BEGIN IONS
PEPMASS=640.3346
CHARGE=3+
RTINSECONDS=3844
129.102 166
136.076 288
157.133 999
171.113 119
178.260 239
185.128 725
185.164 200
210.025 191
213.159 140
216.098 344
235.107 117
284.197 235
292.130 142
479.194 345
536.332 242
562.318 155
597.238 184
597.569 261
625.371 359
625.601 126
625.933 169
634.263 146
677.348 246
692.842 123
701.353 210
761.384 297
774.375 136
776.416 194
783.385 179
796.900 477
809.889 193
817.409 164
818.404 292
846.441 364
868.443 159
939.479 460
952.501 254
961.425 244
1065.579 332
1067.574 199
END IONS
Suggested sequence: none found
Neutral mass: 1917.982 Da

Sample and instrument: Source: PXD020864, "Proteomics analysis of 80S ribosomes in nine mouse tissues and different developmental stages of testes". The sample under study is from Mus musculus. Sample conditions: material: liver; time: adult; extract: 80S ribosome (monosome) proteins. Proteins were digested with trypsin. The mass spectrometer used was Orbitrap Fusion Lumos, with HCD as the fragmentation method.